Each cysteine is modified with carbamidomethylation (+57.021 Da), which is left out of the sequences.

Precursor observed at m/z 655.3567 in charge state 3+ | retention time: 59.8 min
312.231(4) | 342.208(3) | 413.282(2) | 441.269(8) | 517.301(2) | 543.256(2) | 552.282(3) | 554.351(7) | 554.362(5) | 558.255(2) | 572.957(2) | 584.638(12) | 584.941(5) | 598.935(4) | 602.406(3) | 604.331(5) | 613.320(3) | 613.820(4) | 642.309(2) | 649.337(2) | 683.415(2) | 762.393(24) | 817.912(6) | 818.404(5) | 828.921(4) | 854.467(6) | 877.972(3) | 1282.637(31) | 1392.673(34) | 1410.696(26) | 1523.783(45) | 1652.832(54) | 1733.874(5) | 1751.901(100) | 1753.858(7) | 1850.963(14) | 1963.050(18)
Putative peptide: LVVELQGDQQHLSEQLK (almost certain)
Theoretical neutral mass: 1963.0375 Da; Intensity explained: 85%
Labelled peaks:
517.301,y4
604.331,y5
613.320,y10 2+
1282.637,y11
1410.696,y12
1523.783,y13
762.393,y13 2+
1652.832,y14
1751.901,y15
584.638,y15 3+
1850.963,y16
312.231,b3
441.269,b4
554.351,b5
854.467,b8
1392.673,y12-H2O
817.912,y14-H2O 2+
818.404,y14-NH3 2+
1733.874,y15-H2O
649.337,precursor-H2O 3+
613.820,y10 2+ M+1

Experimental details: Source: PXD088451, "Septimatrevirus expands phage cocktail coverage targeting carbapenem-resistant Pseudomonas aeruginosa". Proteolytic enzyme: trypsin. Spectra were acquired on timsTOF HT.